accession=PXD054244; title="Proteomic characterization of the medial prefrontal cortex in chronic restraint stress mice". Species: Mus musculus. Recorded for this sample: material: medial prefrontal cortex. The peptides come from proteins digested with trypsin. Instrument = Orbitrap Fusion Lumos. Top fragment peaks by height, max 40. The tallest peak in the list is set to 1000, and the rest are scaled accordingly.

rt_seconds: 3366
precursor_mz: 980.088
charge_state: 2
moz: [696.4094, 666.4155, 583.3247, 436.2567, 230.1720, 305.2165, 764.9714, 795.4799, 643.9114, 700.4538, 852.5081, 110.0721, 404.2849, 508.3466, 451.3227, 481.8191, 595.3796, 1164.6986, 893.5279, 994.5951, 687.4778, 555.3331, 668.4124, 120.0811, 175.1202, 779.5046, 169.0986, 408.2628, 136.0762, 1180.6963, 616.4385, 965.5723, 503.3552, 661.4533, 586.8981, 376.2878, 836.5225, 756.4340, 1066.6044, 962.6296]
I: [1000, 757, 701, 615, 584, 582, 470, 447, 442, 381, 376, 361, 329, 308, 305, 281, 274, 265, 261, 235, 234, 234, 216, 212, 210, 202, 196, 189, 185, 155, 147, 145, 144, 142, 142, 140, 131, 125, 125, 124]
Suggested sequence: [TMTpro]-MFLVGLTGGIASGK[TMTpro] 99%
PTMs: a TMTpro tag on the N-terminus and a TMTpro tag on K14
Formula: C77[13C]14H153N17[15N]4O23S
Theoretical neutral mass: 1958.1520 Da
Cleavages seen: 13 of 13
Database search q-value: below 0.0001
Protein match: Dephospho-CoA kinase domain-containing protein (Dcakd, Q8BHC4)
Location: 1-14
Protein's organism: Mus musculus
Order not shown by the fragments: none
Peak annotations:
451.3227 y1
508.3466 y2
595.3796 y3
666.4155 y4
779.5046 y5
836.5225 y6
893.5279 y7
994.5951 y8
1164.6986 y10
436.2567 b1
583.3247 b2
696.4094 b3
795.4799 b4
852.5081 b5
965.5723 b6
1180.6963 b9
408.2628 a1
555.3331 a2
668.4124 a3
120.0811 imm F
305.2165 cleaved tag